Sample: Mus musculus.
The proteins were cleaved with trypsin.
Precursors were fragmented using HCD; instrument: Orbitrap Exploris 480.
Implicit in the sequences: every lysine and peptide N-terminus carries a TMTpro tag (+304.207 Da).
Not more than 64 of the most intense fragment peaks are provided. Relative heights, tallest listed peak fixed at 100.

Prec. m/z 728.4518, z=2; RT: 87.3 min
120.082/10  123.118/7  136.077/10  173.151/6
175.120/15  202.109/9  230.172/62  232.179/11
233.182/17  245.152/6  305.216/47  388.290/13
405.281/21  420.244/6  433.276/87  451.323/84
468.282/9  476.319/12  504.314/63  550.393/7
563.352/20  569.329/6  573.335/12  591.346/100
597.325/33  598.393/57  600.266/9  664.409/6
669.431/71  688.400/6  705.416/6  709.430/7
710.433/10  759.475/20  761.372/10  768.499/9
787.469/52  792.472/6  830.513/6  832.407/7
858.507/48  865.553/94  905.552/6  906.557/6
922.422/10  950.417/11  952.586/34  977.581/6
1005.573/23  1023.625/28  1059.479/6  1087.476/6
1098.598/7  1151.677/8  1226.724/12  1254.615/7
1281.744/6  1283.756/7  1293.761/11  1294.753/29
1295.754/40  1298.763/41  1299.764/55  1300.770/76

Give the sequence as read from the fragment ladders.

The precursor sits at m/z 728.4518 with charge 2+, so the neutral mass is 1454.889 Da.

Reading the y ions from the C-terminus, with water plus a proton (19.018) as the start:
y1 451.323: +432.305 = K(+304.21)
y2 598.393: +147.070 = F
y3 669.431: +71.038 = A
y4 768.499: +99.068 = V
y5 865.553: +97.054 = P
y6 952.586: +87.033 = S
y7 1023.625: +71.039 = A
Last y -> MH+ (whole peptide): 432.27 = Q with the terminal +304.21

Starting from a proton (1.007), the b series reads from the N-terminus:
b1 433.276: +432.269 = Q with the terminal +304.21
b2 504.314: +71.038 = A
b3 591.346: +87.032 = S
b4 688.400: +97.054 = P
b5 787.469: +99.069 = V
b6 858.507: +71.038 = A
b7 1005.573: +147.066 = F
From the final b ion to the whole peptide (MH+ minus water): 432.31 = K(+304.21)

Peptide match QASPVAFK; calc. mass 1454.874 Da.

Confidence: secure
Identified fragments: y1 at 451.323, y2 at 598.393, y3 at 669.431, y4 at 768.499, y5 at 865.553, y6 at 952.586, y7 at 1023.625, b1 at 433.276, b2 at 504.314, b3 at 591.346, b4 at 688.400, b5 at 787.469, b6 at 858.507, b7 at 1005.573, y6-17^2 at 468.282, b3-18 at 573.335, a1 at 405.281, a2 at 476.319, a3 at 563.352, a5 at 759.475, a6 at 830.513, a7 at 977.581, immonium F at 120.082, whole tag at 305.216